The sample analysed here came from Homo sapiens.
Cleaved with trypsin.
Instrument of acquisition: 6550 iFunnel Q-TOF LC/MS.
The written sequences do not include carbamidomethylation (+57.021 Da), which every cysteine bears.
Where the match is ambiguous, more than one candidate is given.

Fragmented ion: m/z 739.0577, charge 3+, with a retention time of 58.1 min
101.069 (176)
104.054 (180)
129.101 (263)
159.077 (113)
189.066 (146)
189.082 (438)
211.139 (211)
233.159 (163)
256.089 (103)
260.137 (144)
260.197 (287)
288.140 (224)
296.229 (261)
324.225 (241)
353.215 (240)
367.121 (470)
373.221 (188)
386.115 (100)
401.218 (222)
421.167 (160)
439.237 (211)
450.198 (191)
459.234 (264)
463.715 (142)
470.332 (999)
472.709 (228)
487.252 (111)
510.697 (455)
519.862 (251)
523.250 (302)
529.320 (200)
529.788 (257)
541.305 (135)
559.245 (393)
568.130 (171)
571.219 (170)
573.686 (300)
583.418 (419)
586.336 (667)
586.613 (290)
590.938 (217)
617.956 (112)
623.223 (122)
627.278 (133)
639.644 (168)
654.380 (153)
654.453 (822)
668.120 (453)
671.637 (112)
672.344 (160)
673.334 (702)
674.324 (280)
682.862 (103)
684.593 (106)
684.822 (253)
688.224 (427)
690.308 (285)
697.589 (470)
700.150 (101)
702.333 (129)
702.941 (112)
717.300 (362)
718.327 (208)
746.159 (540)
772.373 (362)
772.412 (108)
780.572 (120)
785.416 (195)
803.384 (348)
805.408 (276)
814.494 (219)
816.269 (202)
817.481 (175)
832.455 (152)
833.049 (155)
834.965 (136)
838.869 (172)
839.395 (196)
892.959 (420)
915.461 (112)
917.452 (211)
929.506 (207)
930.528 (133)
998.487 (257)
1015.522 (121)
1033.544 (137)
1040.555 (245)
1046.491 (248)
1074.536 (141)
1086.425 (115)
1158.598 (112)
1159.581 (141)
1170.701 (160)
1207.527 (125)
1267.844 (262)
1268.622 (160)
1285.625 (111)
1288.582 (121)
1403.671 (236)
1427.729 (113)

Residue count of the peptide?
The peptide is 20 residues long.

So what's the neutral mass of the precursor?
Mass (neutral) 2214.151 Da, computed as (m/z − 1.00728) × 3.

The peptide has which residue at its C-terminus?
It is lysine (K).

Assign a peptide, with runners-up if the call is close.
MGVLDGVLMELQDCALPLLK (prob. 99%)

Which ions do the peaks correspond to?
260.197 y2
470.332 y4
583.418 y5
654.453 y6
814.494 y7
929.506 y8
772.412 y13²⁺
189.066 b2
288.140 b3
401.218 b4
672.344 b7
785.416 b8
1158.598 b11
129.101 y1-H2O
1040.555 y9-NH3
1033.544 y19-H2O²⁺
1268.622 b12-H2O
324.225 internal LPL
101.069 imm. Q
104.054 imm. M

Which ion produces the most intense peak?
The ion y4 gives the peak at m/z 470.332; it corresponds to the last 4 residues (PLLK), charge 1+.

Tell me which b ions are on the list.
b2, b3, b4, b7, b8 and b11.

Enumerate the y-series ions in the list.
y2, y4, y5, y6, y7, y8 and y13.